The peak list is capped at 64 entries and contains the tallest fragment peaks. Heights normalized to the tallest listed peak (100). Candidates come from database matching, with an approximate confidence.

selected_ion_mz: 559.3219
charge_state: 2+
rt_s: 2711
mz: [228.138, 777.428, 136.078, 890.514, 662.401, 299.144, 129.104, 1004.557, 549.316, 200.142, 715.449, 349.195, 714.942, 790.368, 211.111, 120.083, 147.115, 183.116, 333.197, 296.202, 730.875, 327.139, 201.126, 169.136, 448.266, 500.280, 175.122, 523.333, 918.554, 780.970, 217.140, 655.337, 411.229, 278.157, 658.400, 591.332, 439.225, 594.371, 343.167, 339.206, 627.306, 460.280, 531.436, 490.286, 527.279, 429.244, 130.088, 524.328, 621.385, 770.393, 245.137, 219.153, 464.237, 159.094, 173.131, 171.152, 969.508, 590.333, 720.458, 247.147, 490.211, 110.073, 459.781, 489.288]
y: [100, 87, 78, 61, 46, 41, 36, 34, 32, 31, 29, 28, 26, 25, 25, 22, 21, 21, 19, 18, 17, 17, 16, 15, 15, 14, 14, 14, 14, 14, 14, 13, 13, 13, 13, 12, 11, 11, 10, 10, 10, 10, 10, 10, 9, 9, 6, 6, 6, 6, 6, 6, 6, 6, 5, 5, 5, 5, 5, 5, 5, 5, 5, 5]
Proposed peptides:
1. INIDITVAMK, 0.99
Modified residues: none | Share of listed intensity explained: 50% | Bonds covered: 9 of 9 | Protein: Endoplasmic reticulum-Golgi intermediate compartment protein 2 (ERGIC2, Q96RQ1) | Neutral mass: 1116.629 Da
Fragment ions: 147.115 y1 +K, 278.157 y2 +M, 349.195 y3 +A, 448.266 y4 +V, 549.316 y5 +T, 662.401 y6 +I, 777.428 y7 +D, 890.514 y8 +I, 1004.557 y9 +N, 228.138 b2 +IN, 129.104 y1-H2O, 130.088 y1-NH3, 211.111 b2-NH3, 439.225 b4-NH3, 200.142 a2, 173.131 internal TV-CO, 183.116 internal TV-H2O, 201.126 internal TV, 343.167 internal NID

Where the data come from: The sample comes from Homo sapiens. Peptides were produced with trypsin as the protease. Note that fragmentation was by HCD.